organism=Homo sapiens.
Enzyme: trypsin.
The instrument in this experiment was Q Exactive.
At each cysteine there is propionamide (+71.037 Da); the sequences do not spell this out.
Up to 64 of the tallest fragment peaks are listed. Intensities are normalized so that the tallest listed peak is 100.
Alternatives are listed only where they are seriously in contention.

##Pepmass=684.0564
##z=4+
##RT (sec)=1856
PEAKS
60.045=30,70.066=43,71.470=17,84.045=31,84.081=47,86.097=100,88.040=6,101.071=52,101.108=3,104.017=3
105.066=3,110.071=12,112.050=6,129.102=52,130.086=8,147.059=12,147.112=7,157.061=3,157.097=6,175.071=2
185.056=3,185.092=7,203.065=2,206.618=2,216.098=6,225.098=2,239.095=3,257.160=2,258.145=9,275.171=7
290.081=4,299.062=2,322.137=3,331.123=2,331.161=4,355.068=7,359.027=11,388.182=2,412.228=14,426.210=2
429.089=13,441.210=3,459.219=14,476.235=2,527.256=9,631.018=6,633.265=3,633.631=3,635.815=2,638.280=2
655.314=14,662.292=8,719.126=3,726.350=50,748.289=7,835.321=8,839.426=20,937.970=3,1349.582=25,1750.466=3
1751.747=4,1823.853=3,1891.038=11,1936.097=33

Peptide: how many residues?
Residue count: 25.

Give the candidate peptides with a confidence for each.
KSDGACDSPSSDKENSSQIAQDHQK (near certain, 99%)

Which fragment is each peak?
L/I immonium	86.097
Q immonium	101.071
y1-H2O	129.102
y6	726.350
K-NH3 immonium	84.081
P immonium	70.066
E-H2O immonium	84.045
S immonium	60.045
b5	459.219
y5	655.314
y3	412.228
H immonium	110.071
y4	527.256
y2-NH3	258.145
b8	835.321
y1-NH3	130.086
b7	748.289
y2	275.171
y1	147.112
internal SP	185.092
D immonium	88.040
internal SP-CO	157.097
internal SQ	216.098
internal CD	290.081
b3	331.161
a1	101.108
y17^3+	633.631
internal SD-H2O	185.056
internal SS-H2O	157.061
b6	633.265
b5-H2O	441.210
y2-H2O	257.160
y3^2+	206.618
internal SS	175.071
internal ENS	331.123
internal SD	203.065
b4	388.182

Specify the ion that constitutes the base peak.
At m/z 86.097: L/I immonium, corresponding to the immonium ion of leucine or isoleucine.

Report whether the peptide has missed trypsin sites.
It contains 2, located after K1 and K13.

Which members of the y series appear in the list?
y1, y2, y3, y4, y5, y6 and y17.

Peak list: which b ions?
b3, b4, b5, b6, b7 and b8.